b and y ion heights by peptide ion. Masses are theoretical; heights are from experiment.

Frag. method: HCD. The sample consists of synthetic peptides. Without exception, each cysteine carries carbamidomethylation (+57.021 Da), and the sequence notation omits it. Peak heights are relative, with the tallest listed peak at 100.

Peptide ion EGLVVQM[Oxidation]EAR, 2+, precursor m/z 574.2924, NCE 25
1) [175.119,9] <y1>
2) [187.071,28] <b2>
3) [246.156,11] <y2>
4) [300.155,67] <b3>
5) [325.650,8] <y5++>
6) [375.184,19] <y6++>
7) [399.224,30] <b4>
8) [424.718,22] <y7++>
9) [481.260,10] <y8++>
10) [498.292,8] <b5>
11) [509.771,2] <y9++>
12) [522.234,26] <y4>
13) [626.351,1] <b6>
14) [650.293,84] <y5>
15) [749.361,100] <y6>
16) [848.429,33] <y7>
17) [961.514,2] <y8>

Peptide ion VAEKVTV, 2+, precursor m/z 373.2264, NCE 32
1) [118.086,13] <y1>
2) [171.113,26] <b2>
3) [219.134,17] <y2>
4) [300.155,3] <b3>
5) [318.202,5] <y3>
6) [428.250,100] <b4>
7) [446.297,22] <y4>
8) [527.319,5] <b5>
9) [575.340,19] <y5>
10) [628.366,10] <b6>
11) [646.377,27] <y6>

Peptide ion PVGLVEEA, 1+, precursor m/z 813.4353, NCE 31
1) [197.128,20] <b2>
2) [219.098,3] <y2>
3) [254.150,68] <b3>
4) [348.140,6] <y3>
5) [367.234,100] <b4>
6) [447.209,3] <y4>
7) [466.302,39] <b5>
8) [595.345,21] <b6>
9) [617.314,2] <y6>
10) [724.388,12] <b7>

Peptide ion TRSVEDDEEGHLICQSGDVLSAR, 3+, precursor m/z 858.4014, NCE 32
1) [175.119,10] <y1>
2) [246.156,3] <y2>
3) [258.156,3] <b2>
4) [333.188,7] <y3>
5) [444.257,2] <b4>
6) [446.272,6] <y4>
7) [545.341,25] <y5>
8) [546.759,1] <y10++>
9) [573.299,4] <b5>
10) [628.263,100] <b11++>
11) [660.367,3] <y6>
12) [684.805,41] <b12++>
13) [688.326,12] <b6>
14) [717.389,12] <y7>
15) [728.372,7] <y13++>
16) [741.347,15] <b13++>
17) [756.883,3] <y14++>
18) [803.353,17] <b7>
19) [804.421,25] <y8>
20) [821.362,9] <b14++>
21) [885.392,5] <b15++>
22) [928.908,2] <b16++>
23) [932.480,16] <y9>
24) [943.439,4] <y17++>
25) [1014.932,6] <b18++>
26) [1061.438,14] <b9>
27) [1064.466,3] <b19++>
28) [1065.474,2] <y19++>
29) [1092.510,60] <y10>
30) [1118.460,54] <b10>
31) [1158.524,2] <y21++>
32) [1205.594,46] <y11>
33) [1255.519,8] <b11>
34) [1318.678,18] <y12>
35) [1368.603,3] <b12>
36) [1455.737,1] <y13>
37) [1481.687,2] <b13>

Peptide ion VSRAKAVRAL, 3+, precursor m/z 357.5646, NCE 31
1) [132.102,2] <y1>
2) [203.139,1] <y2>
3) [307.193,2] <b6++>
4) [343.209,3] <b3>
5) [359.240,7] <y3>
6) [434.777,1] <b8++>
7) [442.793,5] <y8++>
8) [458.309,13] <y4>
9) [486.309,100] <y9++>
10) [529.346,21] <y5>
11) [542.341,5] <b5>
12) [613.378,2] <b6>
13) [657.441,4] <y6>
14) [728.478,8] <y7>

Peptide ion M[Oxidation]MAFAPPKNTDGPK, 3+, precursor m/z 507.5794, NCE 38
1) [147.113,11] <y1>
2) [244.166,16] <y2>
3) [279.083,20] <b2>
4) [301.187,66] <y3>
5) [350.120,14] <b3>
6) [380.203,3] <y7++>
7) [416.214,7] <y4>
8) [428.730,24] <y8++>
9) [477.256,100] <y9++>
10) [497.189,5] <b4>
11) [512.775,10] <y10++>
12) [517.262,14] <y5>
13) [568.226,7] <b5>
14) [586.309,2] <y11++>
15) [621.828,7] <y12++>
16) [631.305,41] <y6>
17) [759.400,21] <y7>
18) [856.452,66] <y8>
19) [953.505,60] <y9>
20) [1024.542,13] <y10>
21) [1171.611,2] <y11>

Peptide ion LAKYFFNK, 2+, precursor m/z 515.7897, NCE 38
1) [147.113,100] <y1>
2) [185.128,14] <b2>
3) [261.156,25] <y2>
4) [408.224,19] <y3>
5) [476.287,9] <b4>
6) [555.293,13] <y4>
7) [718.356,26] <y5>
8) [846.451,8] <y6>
9) [917.488,8] <y7>

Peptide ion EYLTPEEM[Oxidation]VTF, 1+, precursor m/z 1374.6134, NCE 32
1) [166.086,4] <y1>
2) [267.134,25] <y2>
3) [293.113,92] <b2>
4) [366.202,4] <y3>
5) [406.197,37] <b3>
6) [507.245,31] <b4>
7) [513.238,12] <y4>
8) [862.383,10] <b7>
9) [868.376,100] <y7>
10) [969.423,13] <y8>
11) [1009.418,9] <b8>

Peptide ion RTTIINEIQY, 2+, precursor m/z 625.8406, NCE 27
1) [182.081,19] <y1>
2) [293.190,1] <b5++>
3) [310.140,27] <y2>
4) [350.211,4] <b6++>
5) [359.204,1] <b3>
6) [414.732,27] <b7++>
7) [423.224,2] <y3>
8) [471.274,4] <b8++>
9) [472.288,13] <b4>
10) [535.304,1] <b9++>
11) [585.372,26] <b5>
12) [699.415,21] <b6>
13) [828.457,100] <b7>
14) [941.541,77] <b8>
15) [1069.600,18] <b9>

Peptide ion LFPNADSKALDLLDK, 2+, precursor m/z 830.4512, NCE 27
1) [147.113,2] <y1>
2) [261.160,3] <b2>
3) [262.140,3] <y2>
4) [375.224,1] <y3>
5) [488.308,4] <y4>
6) [603.335,1] <y5>
7) [651.849,1] <y12++>
8) [700.375,100] <y13++>
9) [773.909,8] <y14++>
10) [787.456,2] <y7>
11) [1002.583,3] <y9>
12) [1117.610,2] <y10>
13) [1172.595,1] <b11>
14) [1188.647,2] <y11>
15) [1302.690,1] <y12>
16) [1399.743,7] <y13>

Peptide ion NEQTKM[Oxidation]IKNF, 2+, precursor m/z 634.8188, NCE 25
1) [166.086,5] <y1>
2) [244.093,26] <b2>
3) [280.129,61] <y2>
4) [372.151,19] <b3>
5) [408.224,33] <y3>
6) [473.199,15] <b4>
7) [495.258,32] <b8++>
8) [513.276,28] <y8++>
9) [521.308,8] <y4>
10) [552.279,100] <b9++>
11) [577.797,17] <y9++>
12) [601.294,8] <b5>
13) [668.344,11] <y5>
14) [748.329,15] <b6>
15) [796.439,12] <y6>
16) [861.413,54] <b7>
17) [897.486,26] <y7>
18) [989.508,43] <b8>
19) [1025.545,19] <y8>

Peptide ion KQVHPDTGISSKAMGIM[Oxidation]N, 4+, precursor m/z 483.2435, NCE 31
1) [133.061,100] <y1>
2) [247.148,2] <b4++>
3) [257.161,1] <b2>
4) [280.096,30] <y2>
5) [353.188,15] <b6++>
6) [356.229,5] <b3>
7) [393.180,7] <y3>
8) [403.711,8] <b7++>
9) [426.898,1] <b12+++>
10) [432.222,22] <b8++>
11) [450.577,5] <b13+++>
12) [488.764,25] <b9++>
13) [493.288,57] <b4>
14) [513.265,19] <b15+++>
15) [532.280,16] <b10++>
16) [534.265,1] <y10++>
17) [550.959,14] <b16+++>
18) [575.796,6] <b11++>
19) [599.971,2] <b17+++>
20) [639.844,7] <b12++>
21) [675.362,12] <b13++>
22) [705.368,4] <b6>
23) [769.393,27] <b15++>
24) [825.935,14] <b16++>
25) [863.437,10] <b8>
26) [976.521,6] <b9>
27) [1063.553,1] <b10>
28) [1150.585,2] <b11>